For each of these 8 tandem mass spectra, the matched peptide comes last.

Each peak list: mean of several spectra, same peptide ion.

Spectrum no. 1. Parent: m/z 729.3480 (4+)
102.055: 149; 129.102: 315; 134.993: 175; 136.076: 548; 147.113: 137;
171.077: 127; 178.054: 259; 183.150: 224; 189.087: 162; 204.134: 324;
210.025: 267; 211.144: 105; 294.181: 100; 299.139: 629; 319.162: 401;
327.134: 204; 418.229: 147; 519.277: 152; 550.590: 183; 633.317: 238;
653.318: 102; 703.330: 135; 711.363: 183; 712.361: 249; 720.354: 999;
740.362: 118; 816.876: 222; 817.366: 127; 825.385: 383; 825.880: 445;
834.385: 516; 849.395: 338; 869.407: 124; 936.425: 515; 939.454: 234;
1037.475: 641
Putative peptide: YYGEKVENKNPGNSSPITSESNTVDGK
Chance of being right: 99%
Calculated monoisotopic mass: 2913.3628 Da | Source protein: Colicin I receptor (cirA, P17315) | Protein positions: 294-320 | Residues whose order the peaks leave open: G3-V6, N8-S15, P16-I17
Peak labels: [(102.06, "Imm-E"), (129.10, "y1-H2O"), (136.08, "Imm-Y"), (147.11, "y1"), (171.08, "int(TS-H2O)"), (183.15, "int(PI-CO)"), (189.09, "int(TS)"), (204.13, "y2"), (211.14, "int(PI)"), (299.14, "a2"), (319.16, "y3"), (327.13, "b2"), (418.23, "y4"), (519.28, "y5"), (633.32, "y6"), (703.33, "y7-NH3"), (712.36, "a6"), (720.35, "y7"), (740.36, "b6"), (825.39, "b15-H2O^2+"), (825.88, "b15-NH3^2+"), (834.39, "b15^2+"), (849.40, "y8"), (869.41, "b7"), (936.43, "y9"), (939.45, "b17^2+"), (1037.48, "y10")]

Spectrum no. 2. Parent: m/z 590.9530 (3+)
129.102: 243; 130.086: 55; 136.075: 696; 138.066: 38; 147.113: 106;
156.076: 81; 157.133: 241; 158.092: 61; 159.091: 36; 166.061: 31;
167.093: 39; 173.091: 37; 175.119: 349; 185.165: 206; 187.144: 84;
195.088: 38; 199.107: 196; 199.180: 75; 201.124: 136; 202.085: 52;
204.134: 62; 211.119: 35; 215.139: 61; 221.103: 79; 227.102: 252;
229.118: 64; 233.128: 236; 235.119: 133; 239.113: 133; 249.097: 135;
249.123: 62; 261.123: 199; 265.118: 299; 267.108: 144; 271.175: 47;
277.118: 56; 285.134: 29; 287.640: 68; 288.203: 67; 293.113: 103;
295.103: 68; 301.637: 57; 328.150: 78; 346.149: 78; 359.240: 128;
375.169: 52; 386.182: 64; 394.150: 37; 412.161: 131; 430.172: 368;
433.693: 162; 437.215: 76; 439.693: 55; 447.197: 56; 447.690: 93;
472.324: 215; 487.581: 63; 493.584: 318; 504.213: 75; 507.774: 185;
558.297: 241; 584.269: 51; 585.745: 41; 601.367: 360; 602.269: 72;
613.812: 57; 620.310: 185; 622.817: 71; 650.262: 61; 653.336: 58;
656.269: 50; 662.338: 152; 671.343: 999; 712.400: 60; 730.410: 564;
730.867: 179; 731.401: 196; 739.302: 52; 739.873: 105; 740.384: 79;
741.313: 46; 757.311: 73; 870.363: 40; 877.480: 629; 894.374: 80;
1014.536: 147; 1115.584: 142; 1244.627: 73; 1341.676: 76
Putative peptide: YEHPETHFEELALR
Chance of being right: 99%
Calculated monoisotopic mass: 1769.8373 Da | Source protein: Bifunctional aldehyde-alcohol dehydrogenase AdhE (adhE, P0A9Q7) | Protein positions: 559-572 | Residues whose order the peaks leave open: Y1-E2
Peak labels: [(136.08, "Imm-Y"), (158.09, "y1-NH3"), (175.12, "y1"), (199.11, "int(PE-CO)"), (211.12, "int(TH-CO)"), (221.10, "int(TH-H2O)"), (227.10, "int(PE)"), (235.12, "int(HP)"), (239.11, "int(TH)"), (249.10, "int(EH-H2O)"), (249.12, "int(FE-CO)"), (265.12, "a2"), (267.11, "int(EH)"), (271.18, "y2-NH3"), (277.12, "int(FE)"), (285.13, "int(HF)"), (288.20, "y2"), (293.11, "b2"), (328.15, "int(PET)"), (359.24, "y3"), (386.18, "int(THF)"), (412.16, "b3-H2O"), (430.17, "b3"), (447.69, "b7^2+"), (472.32, "y4"), (493.58, "y12^3+"), (507.77, "y8^2+"), (558.30, "y9^2+"), (585.75, "b9^2+"), (601.37, "y5"), (613.81, "y10-H2O^2+"), (622.82, "y10^2+"), (650.26, "b10^2+"), (656.27, "b5"), (662.34, "y11-H2O^2+"), (671.34, "y11^2+"), (712.40, "y6-H2O"), (730.41, "y6"), (730.87, "y12-H2O^2+"), (731.40, "y6 iso1"), (739.30, "b6-H2O"), (739.87, "y12^2+"), (740.38, "y12^2+ iso1"), (741.31, "int(PETHFE)"), (757.31, "b6"), (877.48, "y7"), (894.37, "b7"), (1014.54, "y8"), (1115.58, "y9"), (1244.63, "y10"), (1341.68, "y11")]

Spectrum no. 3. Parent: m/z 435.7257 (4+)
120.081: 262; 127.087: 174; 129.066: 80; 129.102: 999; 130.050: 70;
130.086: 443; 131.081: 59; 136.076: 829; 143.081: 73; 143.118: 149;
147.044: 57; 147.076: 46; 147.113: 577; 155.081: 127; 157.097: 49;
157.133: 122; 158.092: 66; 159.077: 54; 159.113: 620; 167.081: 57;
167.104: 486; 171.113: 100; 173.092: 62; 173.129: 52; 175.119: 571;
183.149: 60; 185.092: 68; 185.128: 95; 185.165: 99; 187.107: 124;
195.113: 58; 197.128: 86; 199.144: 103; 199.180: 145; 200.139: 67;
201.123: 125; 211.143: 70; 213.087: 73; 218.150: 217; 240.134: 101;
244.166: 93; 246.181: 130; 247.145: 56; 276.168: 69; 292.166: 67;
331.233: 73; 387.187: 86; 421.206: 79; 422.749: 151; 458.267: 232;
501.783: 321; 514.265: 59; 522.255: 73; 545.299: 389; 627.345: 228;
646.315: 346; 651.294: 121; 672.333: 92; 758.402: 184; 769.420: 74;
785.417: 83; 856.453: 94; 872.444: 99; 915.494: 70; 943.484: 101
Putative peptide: YKETESSAVREELAK
Chance of being right: 99%
Calculated monoisotopic mass: 1738.8737 Da | Source protein: UvrABC system protein A (uvrA, P0A698) | Protein positions: 385-399 | Residues whose order the peaks leave open: Y1-K2, V9-E12
Peak labels: [(129.10, "y1-H2O"), (130.09, "y1-NH3"), (136.08, "Imm-Y"), (147.11, "y1"), (200.14, "y2-H2O"), (201.12, "y2-NH3"), (218.15, "y2"), (292.17, "b2"), (331.23, "y3"), (421.21, "b3"), (422.75, "y7^2+"), (458.27, "y8^2+"), (501.78, "y9^2+"), (514.27, "int(VREE)"), (522.26, "b4"), (545.30, "y10^2+"), (651.29, "b5")]

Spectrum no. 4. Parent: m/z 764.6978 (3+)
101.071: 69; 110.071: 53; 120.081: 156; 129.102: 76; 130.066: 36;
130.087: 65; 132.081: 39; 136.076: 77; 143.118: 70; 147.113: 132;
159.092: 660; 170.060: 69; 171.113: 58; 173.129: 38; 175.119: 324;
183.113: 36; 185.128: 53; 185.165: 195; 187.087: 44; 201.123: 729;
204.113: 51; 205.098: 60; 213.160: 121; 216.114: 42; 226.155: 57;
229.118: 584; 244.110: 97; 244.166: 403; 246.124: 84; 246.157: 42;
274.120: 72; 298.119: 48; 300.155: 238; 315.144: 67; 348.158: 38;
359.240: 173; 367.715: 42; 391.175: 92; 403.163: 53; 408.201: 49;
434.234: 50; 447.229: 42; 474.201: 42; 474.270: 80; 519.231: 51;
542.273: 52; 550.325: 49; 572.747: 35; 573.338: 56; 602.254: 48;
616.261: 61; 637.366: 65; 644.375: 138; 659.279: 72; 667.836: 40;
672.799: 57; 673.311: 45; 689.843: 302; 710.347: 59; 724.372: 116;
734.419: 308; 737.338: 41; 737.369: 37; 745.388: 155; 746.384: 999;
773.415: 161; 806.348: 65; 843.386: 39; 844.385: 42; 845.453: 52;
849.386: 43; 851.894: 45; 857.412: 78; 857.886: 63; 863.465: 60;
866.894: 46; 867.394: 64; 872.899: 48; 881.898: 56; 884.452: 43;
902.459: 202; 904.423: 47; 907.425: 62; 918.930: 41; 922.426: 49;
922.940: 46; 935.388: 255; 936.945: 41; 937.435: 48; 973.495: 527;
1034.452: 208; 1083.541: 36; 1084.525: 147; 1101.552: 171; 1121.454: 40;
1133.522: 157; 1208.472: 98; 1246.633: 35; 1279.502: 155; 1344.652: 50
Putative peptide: DLAVSSGSAC(cam)TSASLEPSYVLR and a sodium ion in place of a proton (+21.982 Da), position not fixed by the fragments
Chance of being right: 90%
Source protein: Cysteine desulfurase IscS (iscS, P0A6B7) | Protein positions: 319-340
Peak labels: [(136.08, "Imm-Y"), (175.12, "y1"), (201.12, "a2"), (229.12, "b2"), (300.16, "b3"), (348.16, "int(PSY)"), (367.72, "y6^2+"), (447.23, "int(PSYV)"), (637.37, "y5"), (734.42, "y6"), (851.89, "y16-NH3^2+")]

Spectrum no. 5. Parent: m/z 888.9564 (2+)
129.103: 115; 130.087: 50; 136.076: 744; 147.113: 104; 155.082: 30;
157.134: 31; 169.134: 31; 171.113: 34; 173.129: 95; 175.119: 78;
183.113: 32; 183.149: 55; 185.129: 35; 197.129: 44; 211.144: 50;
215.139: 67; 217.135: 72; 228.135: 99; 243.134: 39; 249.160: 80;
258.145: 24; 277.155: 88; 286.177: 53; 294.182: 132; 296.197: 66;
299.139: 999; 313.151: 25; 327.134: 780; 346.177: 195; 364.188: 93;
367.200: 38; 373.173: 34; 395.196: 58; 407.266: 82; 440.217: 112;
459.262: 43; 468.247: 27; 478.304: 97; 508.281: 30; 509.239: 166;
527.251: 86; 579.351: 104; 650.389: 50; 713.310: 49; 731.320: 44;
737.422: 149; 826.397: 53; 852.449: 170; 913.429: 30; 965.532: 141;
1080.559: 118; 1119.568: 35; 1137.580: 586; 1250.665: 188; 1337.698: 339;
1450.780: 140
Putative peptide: YYLSLGDLDSATALFK
Chance of being right: 99%
Calculated monoisotopic mass: 1775.8982 Da | Source protein: Lipoprotein NlpI (nlpI, P0AFB1) | Protein positions: 243-258 | Residues whose order the peaks leave open: none
Peak labels: [(129.10, "y1-H2O"), (130.09, "y1-NH3"), (136.08, "Imm-Y"), (147.11, "y1"), (157.13, "int(AL-CO)"), (171.11, "int(LG)"), (185.13, "int(AL)"), (258.15, "int(SLG)"), (277.16, "y2-NH3"), (286.18, "int(TAL)"), (294.18, "y2"), (299.14, "a2"), (327.13, "b2"), (346.18, "int(YLS-H2O)"), (364.19, "int(YLS)"), (373.17, "int(SLGD)"), (407.27, "y3"), (440.22, "b3"), (478.30, "y4"), (509.24, "b4-H2O"), (527.25, "b4"), (579.35, "y5"), (650.39, "y6"), (737.42, "y7"), (852.45, "y8"), (965.53, "y9"), (1080.56, "y10"), (1119.57, "y11-H2O"), (1137.58, "y11"), (1250.67, "y12"), (1337.70, "y13"), (1450.78, "y14")]

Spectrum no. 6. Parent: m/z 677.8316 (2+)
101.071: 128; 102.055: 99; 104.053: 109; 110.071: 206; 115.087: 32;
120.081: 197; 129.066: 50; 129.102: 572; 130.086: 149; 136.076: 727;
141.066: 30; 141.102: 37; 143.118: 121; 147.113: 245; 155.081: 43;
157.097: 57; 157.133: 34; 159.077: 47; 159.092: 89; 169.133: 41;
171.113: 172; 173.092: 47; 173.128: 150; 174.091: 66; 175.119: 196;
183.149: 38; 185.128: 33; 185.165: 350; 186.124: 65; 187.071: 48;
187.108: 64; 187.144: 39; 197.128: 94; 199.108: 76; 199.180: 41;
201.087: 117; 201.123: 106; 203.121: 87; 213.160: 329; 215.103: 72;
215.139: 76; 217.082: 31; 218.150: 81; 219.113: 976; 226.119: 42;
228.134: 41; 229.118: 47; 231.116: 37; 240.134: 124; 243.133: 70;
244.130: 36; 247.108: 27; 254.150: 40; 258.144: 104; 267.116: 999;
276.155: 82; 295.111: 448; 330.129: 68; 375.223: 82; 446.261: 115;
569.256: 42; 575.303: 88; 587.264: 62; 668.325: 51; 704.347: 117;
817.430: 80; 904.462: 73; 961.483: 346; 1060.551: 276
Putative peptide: YMVGSIEEAVEK
Chance of being right: 99%
Calculated monoisotopic mass: 1353.6486 Da | Source protein: ATP synthase subunit beta (atpD, P0ABB4) | Protein positions: 445-456 | Residues whose order the peaks leave open: Y1-M2
Peak labels: [(102.06, "Imm-E"), (104.05, "Imm-M"), (129.10, "y1-H2O"), (130.09, "y1-NH3"), (136.08, "Imm-Y"), (143.12, "int(AV-CO)"), (147.11, "y1"), (157.10, "int(VG)"), (171.11, "int(AV)"), (173.09, "int(EA-CO)"), (173.13, "int(SI-CO)"), (201.09, "int(EA)"), (201.12, "int(SI)"), (203.12, "int(MV-CO)"), (215.14, "int(IE-CO)"), (226.12, "int(VGS-H2O)"), (229.12, "int(VE)"), (231.12, "int(MV)"), (243.13, "int(IE)"), (244.13, "int(VGS)"), (258.14, "y2-H2O"), (267.12, "a2"), (276.16, "y2"), (295.11, "b2"), (330.13, "int(EEA)"), (375.22, "y3"), (446.26, "y4"), (575.30, "y5"), (704.35, "y6"), (817.43, "y7"), (904.46, "y8"), (961.48, "y9"), (1060.55, "y10")]

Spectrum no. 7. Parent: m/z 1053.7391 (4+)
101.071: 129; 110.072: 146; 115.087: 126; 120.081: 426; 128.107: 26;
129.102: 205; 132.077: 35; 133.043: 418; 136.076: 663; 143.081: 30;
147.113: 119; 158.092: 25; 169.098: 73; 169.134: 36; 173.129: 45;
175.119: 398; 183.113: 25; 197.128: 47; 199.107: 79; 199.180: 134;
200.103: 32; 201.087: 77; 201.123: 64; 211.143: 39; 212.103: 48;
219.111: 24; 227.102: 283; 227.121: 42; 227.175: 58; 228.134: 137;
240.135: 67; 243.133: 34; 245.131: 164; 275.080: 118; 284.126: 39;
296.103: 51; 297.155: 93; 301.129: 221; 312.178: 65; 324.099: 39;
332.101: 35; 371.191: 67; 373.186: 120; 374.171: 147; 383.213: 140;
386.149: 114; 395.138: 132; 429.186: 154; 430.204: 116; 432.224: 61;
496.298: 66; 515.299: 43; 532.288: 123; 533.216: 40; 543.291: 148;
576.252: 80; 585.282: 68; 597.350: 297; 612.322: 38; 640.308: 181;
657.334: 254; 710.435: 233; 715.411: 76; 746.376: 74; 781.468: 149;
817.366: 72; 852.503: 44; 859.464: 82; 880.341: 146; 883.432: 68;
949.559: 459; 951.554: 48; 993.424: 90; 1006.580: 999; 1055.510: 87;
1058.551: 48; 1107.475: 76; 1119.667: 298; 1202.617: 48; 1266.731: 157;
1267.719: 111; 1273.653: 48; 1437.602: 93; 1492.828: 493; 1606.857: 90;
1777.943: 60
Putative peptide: YHQFSGC(cam)INC(cam)GLC(cam)YAAC(cam)PQFGLN(deam)PEFIGPAAITLAHR
Chance of being right: 90%
Calculated monoisotopic mass: 4210.9274 Da | Source protein: Fumarate reductase iron-sulfur subunit (frdB, P0AC47) | Protein positions: 143-179 | Residues whose order the peaks leave open: Y1-H2, S5-C7, C10-L12, C13-N23, P24-E25
Peak labels: [(101.07, "Imm-Q"), (110.07, "Imm-H"), (115.09, "int(AA-CO)"), (120.08, "Imm-F"), (133.04, "Imm-C(cam)"), (136.08, "Imm-Y"), (143.08, "int(AA)"), (158.09, "y1-NH3"), (169.10, "int(PA)"), (175.12, "y1"), (199.11, "int(PE-CO)"), (227.10, "int(PE)"), (228.13, "int(IN)"), (240.14, "int(PAA)"), (275.08, "int(NC(cam))"), (296.10, "int(C(cam)Y-CO)"), (297.16, "int(GPAA)"), (301.13, "b2"), (312.18, "y2"), (324.10, "int(C(cam)Y)"), (332.10, "int(NC(cam)G)"), (373.19, "int(PQF)"), (374.17, "int(PEF)"), (383.21, "y3"), (386.15, "int(C(cam)PQ)"), (395.14, "int(C(cam)YA)"), (429.19, "b3"), (430.20, "int(PQFG)"), (496.30, "y4"), (533.22, "int(C(cam)PQF)"), (543.29, "int(PQFGL)"), (576.25, "b4"), (597.35, "y5"), (710.44, "y6"), (781.47, "y7"), (852.50, "y8"), (880.34, "b7"), (949.56, "y9"), (993.42, "b8"), (1006.58, "y10"), (1107.48, "b9"), (1119.67, "y11"), (1266.73, "y12"), (1267.72, "y12 iso1"), (1437.60, "b12"), (1492.83, "y14")]

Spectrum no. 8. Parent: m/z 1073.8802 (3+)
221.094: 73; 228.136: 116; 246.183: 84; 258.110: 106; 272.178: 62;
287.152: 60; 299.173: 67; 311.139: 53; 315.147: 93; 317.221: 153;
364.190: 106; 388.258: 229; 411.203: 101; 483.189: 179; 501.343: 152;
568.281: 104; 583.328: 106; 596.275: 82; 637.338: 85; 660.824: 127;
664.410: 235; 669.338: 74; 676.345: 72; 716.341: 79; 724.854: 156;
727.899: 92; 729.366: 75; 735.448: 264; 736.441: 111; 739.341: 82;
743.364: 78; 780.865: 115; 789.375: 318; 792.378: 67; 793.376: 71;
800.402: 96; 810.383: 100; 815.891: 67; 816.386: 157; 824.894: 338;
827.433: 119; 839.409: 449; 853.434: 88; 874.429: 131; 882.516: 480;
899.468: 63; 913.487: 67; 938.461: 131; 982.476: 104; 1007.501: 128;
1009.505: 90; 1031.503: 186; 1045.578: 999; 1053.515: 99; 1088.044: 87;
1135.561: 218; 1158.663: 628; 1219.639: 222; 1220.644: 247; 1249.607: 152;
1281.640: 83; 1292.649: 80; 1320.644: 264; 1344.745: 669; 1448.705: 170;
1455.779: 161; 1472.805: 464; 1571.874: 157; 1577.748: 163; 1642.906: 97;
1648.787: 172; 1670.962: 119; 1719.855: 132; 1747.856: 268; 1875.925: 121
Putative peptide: YGFDISRPAQNAQEAVQWLYFAYLAAVK
Chance of being right: 99%
Calculated monoisotopic mass: 3218.6189 Da | Source protein: PFL-like enzyme TdcE (tdcE, P42632) | Protein positions: 245-272 | Residues whose order the peaks leave open: Y1-G2, F3-D4, S6-R7, P8-A9, V27-K28
Peak labels: [(221.09, "b2"), (228.14, "int(VQ)"), (246.18, "y2"), (258.11, "int(QE)"), (287.15, "int(QW-CO)"), (299.17, "int(AVQ)"), (311.14, "int(YF)"), (315.15, "int(QW)"), (317.22, "y3"), (388.26, "y4"), (411.20, "b7-H2O^2+"), (483.19, "b4"), (501.34, "y5"), (568.28, "b10^2+"), (596.28, "b5"), (660.82, "b12^2+"), (664.41, "y6"), (716.34, "b13-NH3^2+"), (724.85, "b13^2+"), (735.45, "y7"), (736.44, "y7 iso1"), (780.87, "b14-NH3^2+"), (789.38, "b14^2+"), (815.89, "b15-H2O^2+"), (816.39, "b15-NH3^2+"), (824.89, "b15^2+"), (839.41, "b7"), (874.43, "b16^2+"), (882.52, "y8"), (938.46, "b17^2+"), (1007.50, "b9"), (1031.50, "b18^2+"), (1045.58, "y9"), (1088.04, "b19^2+"), (1135.56, "b10"), (1158.66, "y10"), (1249.61, "b11"), (1292.65, "a12"), (1320.64, "b12"), (1344.75, "y11"), (1448.71, "b13"), (1455.78, "y12-NH3"), (1472.81, "y12"), (1571.87, "y13"), (1577.75, "b14"), (1642.91, "y14"), (1648.79, "b15"), (1719.86, "a16"), (1747.86, "b16"), (1875.93, "b17")]

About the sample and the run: This sample is of Escherichia coli origin. Fragmentation used: HCD.